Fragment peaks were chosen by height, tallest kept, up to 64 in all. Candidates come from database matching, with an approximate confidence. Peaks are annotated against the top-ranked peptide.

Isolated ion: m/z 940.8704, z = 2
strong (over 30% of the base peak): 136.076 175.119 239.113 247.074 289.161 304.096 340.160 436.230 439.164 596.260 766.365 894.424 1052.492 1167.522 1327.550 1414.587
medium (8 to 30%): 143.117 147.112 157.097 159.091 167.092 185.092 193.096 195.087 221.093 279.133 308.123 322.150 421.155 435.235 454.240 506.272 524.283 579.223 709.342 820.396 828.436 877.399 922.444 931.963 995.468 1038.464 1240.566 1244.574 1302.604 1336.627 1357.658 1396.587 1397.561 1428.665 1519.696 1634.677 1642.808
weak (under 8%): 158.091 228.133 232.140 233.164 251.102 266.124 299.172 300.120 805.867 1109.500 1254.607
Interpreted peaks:
175.12	y1
232.14	y2
289.16	y3
436.23	y4
596.26	y5
709.34	y6
766.37	y7
894.42	y8
995.47	y9
1052.49	y10
1167.52	y11
1327.55	y12
1414.59	y13
1634.68	y15
247.07	b2
304.10	b3
158.09	y1-NH3
877.40	y8-NH3
1397.56	y13-NH3
193.10	internal GY-CO
221.09	internal GY
251.10	internal YS
299.17	internal QGI
308.12	internal GYS
136.08	Imm-Y
Likeliest peptide: MDGYSC(+57.02)DGTQGIC(+57.02)FGGR (99%)
Modified residues: carbamidomethylation on C6 and carbamidomethylation on C13
Molecular formula: C75H113N23O28S3
Calculated monoisotopic mass: 1879.7288 Da
Precursor error: -1.3 ppm
Intensity explained: 61%
Cleavages seen: 15 of 16
Protein: Disintegrin and metalloproteinase domain-containing protein 22 (Adam22, Q9R1V6)
Neutral mass: 1879.726 Da
Order taken from the database: M1-D2

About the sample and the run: Organism: Mus musculus. Experimental condition: genotype: wild type. Proteins were subjected to digestion with trypsin. The mass spectrometer used was Q Exactive Plus, with HCD as the fragmentation method.